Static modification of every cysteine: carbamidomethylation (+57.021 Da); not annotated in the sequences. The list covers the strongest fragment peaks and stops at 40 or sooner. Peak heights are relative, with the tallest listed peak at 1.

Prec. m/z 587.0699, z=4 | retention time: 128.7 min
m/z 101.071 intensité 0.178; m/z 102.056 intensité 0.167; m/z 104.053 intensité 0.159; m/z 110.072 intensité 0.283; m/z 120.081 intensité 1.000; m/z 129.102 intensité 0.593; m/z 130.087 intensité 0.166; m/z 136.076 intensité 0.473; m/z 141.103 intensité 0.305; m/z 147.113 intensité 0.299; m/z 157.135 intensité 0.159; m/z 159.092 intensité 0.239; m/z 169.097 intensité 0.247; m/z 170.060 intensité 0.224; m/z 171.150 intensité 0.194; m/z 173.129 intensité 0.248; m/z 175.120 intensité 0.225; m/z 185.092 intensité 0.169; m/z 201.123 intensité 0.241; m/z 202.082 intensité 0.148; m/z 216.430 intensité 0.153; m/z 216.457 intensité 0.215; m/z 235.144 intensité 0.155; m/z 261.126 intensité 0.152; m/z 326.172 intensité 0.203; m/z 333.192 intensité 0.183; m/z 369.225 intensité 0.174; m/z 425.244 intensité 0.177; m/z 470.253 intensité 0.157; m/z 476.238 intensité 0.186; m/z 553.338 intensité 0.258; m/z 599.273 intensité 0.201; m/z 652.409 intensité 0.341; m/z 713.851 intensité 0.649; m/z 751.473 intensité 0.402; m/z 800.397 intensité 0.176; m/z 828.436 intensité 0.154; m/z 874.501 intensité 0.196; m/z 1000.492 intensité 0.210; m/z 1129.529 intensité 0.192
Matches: {"VVKPLDVPAPSLEGDLGSTHWK": 0.90}
Modifications: none | Precursor error: +3.3 ppm | Intensity explained: 49% | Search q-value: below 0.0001 | Species: Homo sapiens | Neutral mass: 2344.250 Da
Fragment assignments: 102.06 = Imm-E, 110.07 = Imm-H, 129.10 = y1-H2O, 130.09 = y1-NH3, 147.11 = y1, 159.09 = Imm-W, 171.15 = a2, 326.17 = int(PLD), 333.19 = y2, 425.24 = int(PLDV), 470.25 = y3, 476.24 = y13^3+, 599.27 = int(PSLEGD), 652.41 = b6, 713.85 = y13^2+, 751.47 = b7, 828.44 = y7, 1000.49 = y9, 1129.53 = y10

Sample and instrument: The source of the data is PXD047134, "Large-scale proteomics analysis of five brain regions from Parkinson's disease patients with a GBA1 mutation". The biological material was derived from Homo sapiens. Sample details: material: brain tissue; clinical group: idiopathic Parkinson's disease. The protease used was trypsin. Fragment spectra were generated by HCD and measured on Q Exactive HF.